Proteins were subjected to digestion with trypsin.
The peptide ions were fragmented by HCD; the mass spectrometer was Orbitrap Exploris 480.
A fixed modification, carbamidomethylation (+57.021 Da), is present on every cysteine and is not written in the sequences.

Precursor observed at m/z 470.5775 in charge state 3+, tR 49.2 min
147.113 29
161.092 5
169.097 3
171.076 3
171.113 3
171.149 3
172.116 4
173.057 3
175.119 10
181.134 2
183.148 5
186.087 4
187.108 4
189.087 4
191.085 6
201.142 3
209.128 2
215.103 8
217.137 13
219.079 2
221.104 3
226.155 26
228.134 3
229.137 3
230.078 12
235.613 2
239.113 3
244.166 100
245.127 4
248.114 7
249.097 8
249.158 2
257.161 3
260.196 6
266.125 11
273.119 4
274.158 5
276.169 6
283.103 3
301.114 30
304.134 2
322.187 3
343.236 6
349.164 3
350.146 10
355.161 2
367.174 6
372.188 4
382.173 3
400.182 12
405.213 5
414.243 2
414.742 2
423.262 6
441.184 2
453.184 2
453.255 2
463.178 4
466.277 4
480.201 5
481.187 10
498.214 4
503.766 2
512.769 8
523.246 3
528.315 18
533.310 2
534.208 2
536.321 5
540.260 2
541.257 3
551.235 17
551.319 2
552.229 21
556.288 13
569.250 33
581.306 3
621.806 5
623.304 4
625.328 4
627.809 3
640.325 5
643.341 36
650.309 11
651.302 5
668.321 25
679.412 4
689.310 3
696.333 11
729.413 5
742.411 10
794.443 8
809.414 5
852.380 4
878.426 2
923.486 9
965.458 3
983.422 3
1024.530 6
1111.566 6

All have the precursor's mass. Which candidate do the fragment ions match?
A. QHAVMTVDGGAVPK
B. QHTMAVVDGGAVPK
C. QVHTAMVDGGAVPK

Choose B, QHTMAVVDGGAVPK.

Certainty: high
Peak labels: {"147.113": "y1", "171.113": "int. AV", "173.057": "int. DG", "186.087": "int. GGA", "187.108": "int. VD-CO", "215.103": "int. VD", "221.104": "int. HT-H2O", "226.155": "y2-H2O", "228.134": "int. GAV", "230.078": "int. DGG", "239.113": "int. HT", "244.166": "y2", "248.114": "b2-H2O", "249.097": "b2-NH3", "266.125": "b2", "301.114": "int. DGGA", "304.134": "int. TMA", "343.236": "y3", "349.164": "b3-H2O", "350.146": "b3-NH3", "367.174": "b3", "480.201": "b4-H2O", "481.187": "b4-NH3", "498.214": "b4", "528.315": "y6", "541.257": "a5", "551.235": "b5-H2O", "552.229": "b5-NH3", "569.250": "b5", "623.304": "b13-H2O++", "625.328": "y7-H2O", "640.325": "a6", "643.341": "y7", "650.309": "b6-H2O", "668.321": "b6", "742.411": "y8"}